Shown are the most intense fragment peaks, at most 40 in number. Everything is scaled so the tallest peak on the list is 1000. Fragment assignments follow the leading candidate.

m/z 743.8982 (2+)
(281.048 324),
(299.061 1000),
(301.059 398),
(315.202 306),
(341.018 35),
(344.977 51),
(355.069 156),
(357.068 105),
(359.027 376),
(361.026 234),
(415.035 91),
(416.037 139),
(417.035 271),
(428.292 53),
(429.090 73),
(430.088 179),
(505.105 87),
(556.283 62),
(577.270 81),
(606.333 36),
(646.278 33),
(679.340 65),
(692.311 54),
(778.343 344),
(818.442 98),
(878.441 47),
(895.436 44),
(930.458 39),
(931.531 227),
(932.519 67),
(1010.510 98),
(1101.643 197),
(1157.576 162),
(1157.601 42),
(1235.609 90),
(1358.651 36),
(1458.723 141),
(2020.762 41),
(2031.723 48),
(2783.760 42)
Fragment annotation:
mz,ion
315.20,y3
428.29,y4
556.28,b6
606.33,y11-H2O 2+
818.44,y7
930.46,b9
931.53,y8
1101.64,y10
Putative peptide: ADAQGILNFEIPAK
P(correct): 90%
Mods: none
Precursor error: -0.6 ppm
Intensity explained: 17%
Bonds covered: 6 of 13
From protein: Beta-glucuronidase (Fjoh_4198, A5FC62)
Protein positions: 257-270
Organism: Flavobacterium johnsoniae
Observed mass: 1485.782 Da
Residues the ladder does not order: A1-Q4, G5-I6, N8-F9, P12-K14

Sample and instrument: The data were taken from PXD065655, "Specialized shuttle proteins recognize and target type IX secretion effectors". Origin (species): Flavobacterium johnsoniae. Sample conditions: strain: CJ1827 (streptomycin-resistant derivative of ATCC 17061); material: cell lysate; medium: Casitone Yeast Extract (CYE); extract: anti-GFP co-immunoprecipitation after DSSO cross-linking. Digestion: trypsin. Spectrometer: Q Exactive Plus. The peak lists were processed by MaxQuant, which moves fragments of known charge to their 1+ m/z.